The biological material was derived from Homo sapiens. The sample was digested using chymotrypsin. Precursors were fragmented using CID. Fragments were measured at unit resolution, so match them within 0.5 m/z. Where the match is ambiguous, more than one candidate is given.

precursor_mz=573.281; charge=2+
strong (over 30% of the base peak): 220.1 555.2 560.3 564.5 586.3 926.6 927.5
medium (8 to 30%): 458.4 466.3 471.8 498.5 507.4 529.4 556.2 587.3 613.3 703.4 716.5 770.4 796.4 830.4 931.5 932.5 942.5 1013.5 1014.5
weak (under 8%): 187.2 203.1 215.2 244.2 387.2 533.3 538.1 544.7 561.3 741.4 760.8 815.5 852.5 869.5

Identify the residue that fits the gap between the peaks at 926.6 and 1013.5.
Gap of 86.9 observed, consistent with residue mass 87.0 for serine (S).

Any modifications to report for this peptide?
No modification to report.

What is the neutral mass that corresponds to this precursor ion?
1144.547 Da, calculated as (m/z − 1.00728) × 2.

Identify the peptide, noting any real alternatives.
#1 EVSNRPSGVSN (near certain, 99%)

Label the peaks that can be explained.
b9 = 926.6, b5 = 586.3, precursor-H2O^2 = 564.5, y6 = 560.3, y2 = 220.1, b9 iso1 = 927.5, b10 = 1013.5, b10^2 = 507.4, b10 iso1 = 1014.5, b5 iso1 = 587.3, y7 = 716.5, b7 = 770.4, y8 = 830.4, y6 iso1 = 561.3, y2-NH3 = 203.1